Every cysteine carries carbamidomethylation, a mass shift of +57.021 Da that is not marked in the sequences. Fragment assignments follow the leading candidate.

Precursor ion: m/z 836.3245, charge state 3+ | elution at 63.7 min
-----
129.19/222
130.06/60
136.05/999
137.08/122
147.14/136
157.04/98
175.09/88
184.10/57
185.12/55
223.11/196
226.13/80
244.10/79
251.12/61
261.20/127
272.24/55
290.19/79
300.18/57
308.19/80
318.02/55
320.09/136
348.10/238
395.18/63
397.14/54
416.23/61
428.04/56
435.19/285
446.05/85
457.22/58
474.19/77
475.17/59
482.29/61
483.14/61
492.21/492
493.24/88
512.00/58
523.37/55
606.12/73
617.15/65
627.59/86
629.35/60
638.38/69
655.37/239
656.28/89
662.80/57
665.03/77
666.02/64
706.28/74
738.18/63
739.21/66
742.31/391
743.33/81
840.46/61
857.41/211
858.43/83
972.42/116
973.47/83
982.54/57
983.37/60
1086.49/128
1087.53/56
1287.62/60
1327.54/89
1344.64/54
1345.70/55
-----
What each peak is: 147.14 [y1 +K], 261.20 [y2 +N], 348.10 [y3 +S], 175.09 [y3^2+], 435.19 [y4 +S], 492.21 [y5 +G], 655.37 [y6 +Y], 742.31 [y7 +S], 857.41 [y8 +D], 972.42 [y9 +D], 1086.49 [y10 +N], 1287.62 [y12 +SN], 308.19 [b3 +YGS], 395.18 [b4 +S], 482.29 [b5 +S], 129.19 [y1-H2O], 244.10 [y2-NH3], 474.19 [y5-H2O], 638.38 [y6-NH3], 840.46 [y8-NH3], 290.19 [b3-H2O], 136.05 [imm(Y)], 493.24 [y5 iso1], 656.28 [y6 iso1], 743.33 [y7 iso1], 858.43 [y8 iso1], 973.47 [y9 iso1], 1087.53 [y10 iso1]
Top candidate: YGSSSNDDSYGSSNNDDSYGSSNK [0.60]; or other [0.40]

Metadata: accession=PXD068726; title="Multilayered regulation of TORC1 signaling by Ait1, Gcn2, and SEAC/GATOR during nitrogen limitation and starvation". The sample comes from Saccharomyces cerevisiae. The proteins were cleaved with trypsin. Instrument = Orbitrap Fusion Lumos. Fragment m/z values are accurate only to about 0.5.